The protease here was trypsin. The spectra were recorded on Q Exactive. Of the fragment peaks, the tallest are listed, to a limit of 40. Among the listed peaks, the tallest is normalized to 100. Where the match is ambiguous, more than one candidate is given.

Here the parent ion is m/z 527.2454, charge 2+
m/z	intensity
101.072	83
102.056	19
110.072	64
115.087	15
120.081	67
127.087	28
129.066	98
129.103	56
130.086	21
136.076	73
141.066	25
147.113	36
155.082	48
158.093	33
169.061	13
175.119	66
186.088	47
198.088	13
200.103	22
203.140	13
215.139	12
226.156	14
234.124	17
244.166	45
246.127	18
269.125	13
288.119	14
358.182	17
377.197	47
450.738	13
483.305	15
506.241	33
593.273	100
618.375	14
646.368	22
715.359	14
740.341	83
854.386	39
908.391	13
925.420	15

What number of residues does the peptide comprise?
Its length is 10 residues.

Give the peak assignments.
a2 101.072 | imm(E) 102.056 | imm(F) 120.081 | b2 129.066 | y1-NH3 158.093 | y1 175.119 | internal AN 186.088 | b3 200.103 | internal SEA 288.119 | y3 377.197 | y4 506.241 | y5 593.273 | y6 740.341 | y7 854.386 | y8-NH3 908.391 | y8 925.420

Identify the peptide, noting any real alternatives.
{"GAANFSEAMR": "very high, 99%"}